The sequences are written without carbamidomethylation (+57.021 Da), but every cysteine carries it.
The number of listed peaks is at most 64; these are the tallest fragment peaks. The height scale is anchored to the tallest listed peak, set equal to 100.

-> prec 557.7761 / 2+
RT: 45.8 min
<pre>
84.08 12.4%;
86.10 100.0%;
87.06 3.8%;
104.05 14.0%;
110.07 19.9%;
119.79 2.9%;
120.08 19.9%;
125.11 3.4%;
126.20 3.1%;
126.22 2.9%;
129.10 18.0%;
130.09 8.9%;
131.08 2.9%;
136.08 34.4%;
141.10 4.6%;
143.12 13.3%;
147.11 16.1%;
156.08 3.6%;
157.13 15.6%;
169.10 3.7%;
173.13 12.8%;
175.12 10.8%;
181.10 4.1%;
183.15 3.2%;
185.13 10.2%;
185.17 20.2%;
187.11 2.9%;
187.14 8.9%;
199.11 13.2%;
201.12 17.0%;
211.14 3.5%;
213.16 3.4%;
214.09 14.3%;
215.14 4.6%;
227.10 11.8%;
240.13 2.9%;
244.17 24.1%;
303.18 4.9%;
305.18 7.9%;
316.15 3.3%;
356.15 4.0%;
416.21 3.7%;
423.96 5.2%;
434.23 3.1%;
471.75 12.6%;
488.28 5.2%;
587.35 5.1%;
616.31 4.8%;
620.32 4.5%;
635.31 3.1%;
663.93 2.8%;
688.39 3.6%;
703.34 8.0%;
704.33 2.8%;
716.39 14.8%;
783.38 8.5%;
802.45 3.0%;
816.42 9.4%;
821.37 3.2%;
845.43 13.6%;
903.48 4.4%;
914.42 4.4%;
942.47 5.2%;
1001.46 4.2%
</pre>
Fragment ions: 147.11 y1+ +K, 305.18 y3+ +TG, 434.23 y4+ +E, 620.32 y6+ +SV, 783.38 y7+ +Y, 914.42 y8+ +M, 1001.46 y9+ +S, 201.12 b2+ +IS, 129.10 y1-H2O+, 130.09 y1-NH3+, 187.11 y2-NH3+, 416.21 y4-H2O+, 173.13 a2+, 316.15 int SVE, 84.08 imm(K-NH3), 86.10 imm(L/I), 104.05 imm(M), 136.08 imm(Y)
Plausible peptides:
1. ISMYSVETGK (confident)
Modifications: none; Molecular formula: C48H79N11O17S; Share of listed intensity explained: 44%; Backbone bonds with an ion: 7 of 9; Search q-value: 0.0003; Source protein: Uncharacterized protein (Ski8, Q9XZ19); Species: Drosophila melanogaster; Order taken from the database: S5-V6, T8-G9

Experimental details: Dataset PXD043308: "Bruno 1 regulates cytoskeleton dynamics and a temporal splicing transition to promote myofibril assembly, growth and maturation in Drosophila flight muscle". Sample origin: Drosophila melanogaster. The study examines how the CELF family RNA-binding protein Bruno 1 (Bru1) controls myofibril assembly, growth and maturation and a developmental splicing transition in Drosophila indirect flight muscle. Whole-proteome label-free mass spectrometry compared control (w1118) and bru1 mutant (bru1M2) flight muscle at 72 h after puparium formation and in 1-day adults, with 4 biological replicates per genotype, alongside mRNA-Seq. Sample details: material: flight muscle. The peptides come from proteins digested with trypsin. The fragmentation method was HCD, and the measurements were made on Q Exactive HF.